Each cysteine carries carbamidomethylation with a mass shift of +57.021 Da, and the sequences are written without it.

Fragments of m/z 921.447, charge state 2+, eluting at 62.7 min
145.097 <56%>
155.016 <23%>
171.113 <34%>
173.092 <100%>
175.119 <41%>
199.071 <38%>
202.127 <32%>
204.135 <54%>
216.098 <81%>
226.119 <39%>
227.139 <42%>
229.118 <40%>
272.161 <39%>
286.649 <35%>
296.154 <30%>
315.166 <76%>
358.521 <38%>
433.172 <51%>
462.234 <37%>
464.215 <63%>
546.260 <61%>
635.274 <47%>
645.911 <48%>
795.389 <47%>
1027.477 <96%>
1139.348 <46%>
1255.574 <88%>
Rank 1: TAVESVDIGYETIMEGK
Assignment confidence: fairly high, 90%
Molecular formula: C79H128N18O30S | Theoretical neutral mass: 1840.8764 Da | Share of listed intensity explained: 47% | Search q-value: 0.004 | Protein match: Fatty acid synthase subunit alpha (MMYC01_208575, A0A175W1B6) | Location: 1274-1290 | Taxon: Madurella mycetomatis | Precursor neutral mass: 1840.879 Da | Residues whose order the peaks leave open: T1-A2, E4-V6, D7-I8, G9-I13, M14-E15, G16-K17
Annotation: 145.10 (a2); 171.11 (internal-AV); 173.09 (b2); 204.14 (y2); 229.12 (internal-VE); 272.16 (b3); 315.17 (y3-H2O); 464.22 (y4); 1027.48 (y9); 1255.57 (y11)

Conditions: The sample is from Madurella mycetomatis. Recorded for this sample: strain: MM55; material: mycelia; treatment: iron limitation; time: 7 days; medium: iron-deplete yeast nitrogen base with glucose and glutamine, pH 6.5; extract: SDS lysate, FASP tryptic digest. Protease: trypsin. How were the spectra acquired? On Q Exactive, using HCD.